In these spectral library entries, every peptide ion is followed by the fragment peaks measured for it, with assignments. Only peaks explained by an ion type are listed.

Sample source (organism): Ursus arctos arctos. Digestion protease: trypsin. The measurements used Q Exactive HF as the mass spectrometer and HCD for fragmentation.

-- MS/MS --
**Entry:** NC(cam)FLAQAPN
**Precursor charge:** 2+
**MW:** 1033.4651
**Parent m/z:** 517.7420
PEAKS
m/z 84.045 intensity 6.2 assignment immonium Q-17
m/z 86.097 intensity 8.6 assignment immonium L/I
m/z 87.056 intensity 2.4 assignment a1
m/z 101.072 intensity 4.9 assignment immonium Q
m/z 120.081 intensity 8.3 assignment immonium F
m/z 133.043 intensity 2.0 assignment immonium C(cam)
m/z 133.061 intensity 9.5 assignment y1
m/z 141.103 intensity 4.1 assignment int. AP-28
m/z 169.098 intensity 6.2 assignment int. AP
m/z 200.104 intensity 4.0 assignment int. AQ
m/z 212.104 intensity 1.4 assignment y2-18
m/z 213.088 intensity 16.3 assignment y2-17
m/z 230.114 intensity 100.0 assignment y2
m/z 233.166 intensity 1.7 assignment int. FL-28
m/z 247.085 intensity 1.6 assignment a2
m/z 258.056 intensity 1.4 assignment b2-17
m/z 261.160 intensity 2.4 assignment int. FL
m/z 271.141 intensity 1.2 assignment int. AQA
m/z 275.082 intensity 21.6 assignment b2
m/z 280.113 intensity 1.3 assignment int. C(cam)F-28
m/z 301.152 intensity 12.5 assignment y3
m/z 308.106 intensity 3.3 assignment int. C(cam)F
m/z 313.189 intensity 1.5 assignment int. LAQ
m/z 405.124 intensity 3.1 assignment b3-17
m/z 421.191 intensity 3.2 assignment int. C(cam)FL
m/z 422.150 intensity 24.5 assignment b3
m/z 429.215 intensity 1.4 assignment y4
m/z 460.260 intensity 1.3 assignment int. FLAQ
m/z 535.234 intensity 6.7 assignment b4
m/z 589.241 intensity 2.5 assignment b5-17
m/z 606.272 intensity 4.4 assignment b5
m/z 734.328 intensity 1.2 assignment b6
Posterior probability: 0.99

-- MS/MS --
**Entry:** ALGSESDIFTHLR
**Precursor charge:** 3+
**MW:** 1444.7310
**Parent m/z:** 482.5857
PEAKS
m/z 102.056 intensity 18.6 assignment immonium E
m/z 110.072 intensity 5.1 assignment immonium H
m/z 117.067 intensity 5.4 assignment int. GS-28
m/z 120.082 intensity 9.9 assignment immonium F
m/z 127.051 intensity 11.7 assignment int. GS-18
m/z 145.061 intensity 9.6 assignment int. GS
m/z 157.134 intensity 100.0 assignment a2
m/z 171.113 intensity 2.6 assignment int. LG
m/z 175.120 intensity 17.1 assignment y1
m/z 185.129 intensity 23.4 assignment b2
m/z 189.088 intensity 6.8 assignment int. SE-28
m/z 199.072 intensity 6.9 assignment int. SE-18
m/z 217.083 intensity 9.9 assignment int. SE
m/z 242.151 intensity 2.7 assignment b3
m/z 256.094 intensity 15.4 assignment int. GSE-18
m/z 274.104 intensity 3.9 assignment int. GSE
m/z 288.204 intensity 10.9 assignment y2
m/z 314.099 intensity 4.6 assignment int. ESD-18
m/z 332.110 intensity 4.0 assignment int. ESD
m/z 337.194 intensity 3.3 assignment y5(2+)
m/z 393.736 intensity 2.8 assignment y6(2+)
m/z 408.237 intensity 3.6 assignment y3-17
m/z 419.141 intensity 3.0 assignment int. SESD
m/z 425.263 intensity 17.4 assignment y3
m/z 494.767 intensity 5.9 assignment y8(2+)
m/z 509.287 intensity 2.9 assignment y4-17
m/z 526.312 intensity 35.4 assignment y4
m/z 550.282 intensity 4.0 assignment y9-18(2+)
m/z 622.310 intensity 3.1 assignment y11-18(2+)
m/z 631.314 intensity 5.2 assignment y11(2+)
m/z 655.370 intensity 3.5 assignment y5-18
m/z 656.359 intensity 4.2 assignment y5-17
m/z 673.381 intensity 65.8 assignment y5
m/z 786.466 intensity 28.1 assignment y6
m/z 901.493 intensity 20.7 assignment y7
m/z 970.513 intensity 2.4 assignment y8-18
m/z 988.525 intensity 28.9 assignment y8
m/z 1099.555 intensity 2.4 assignment y9-18
m/z 1117.570 intensity 5.3 assignment y9
Posterior probability: 0.99

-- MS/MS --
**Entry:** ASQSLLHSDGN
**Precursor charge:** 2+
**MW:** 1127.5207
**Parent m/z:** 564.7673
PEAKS
m/z 84.045 intensity 39.1 assignment immonium Q-17
m/z 86.097 intensity 64.1 assignment immonium L/I
m/z 101.071 intensity 100.0 assignment immonium Q
m/z 110.072 intensity 39.2 assignment immonium H
m/z 131.081 intensity 24.1 assignment a2
m/z 133.061 intensity 42.4 assignment y1
m/z 141.066 intensity 12.2 assignment b2-18
m/z 159.076 intensity 25.7 assignment b2
m/z 173.056 intensity 10.8 assignment y2-17
m/z 338.181 intensity 11.3 assignment int. LHS
m/z 364.232 intensity 9.4 assignment int. LLH
m/z 392.139 intensity 29.5 assignment y4
m/z 451.265 intensity 18.3 assignment int. SLLH
m/z 476.726 intensity 15.2 assignment y9-18(2+)
m/z 511.191 intensity 14.6 assignment y5-18
m/z 512.174 intensity 9.3 assignment y5-17
m/z 529.199 intensity 50.9 assignment y5
m/z 642.279 intensity 23.4 assignment y6
m/z 755.363 intensity 15.0 assignment y7
m/z 824.396 intensity 14.2 assignment y8-18
m/z 825.370 intensity 11.2 assignment y8-17
m/z 842.397 intensity 45.9 assignment y8
m/z 953.433 intensity 14.1 assignment y9-17
Posterior probability: 0.99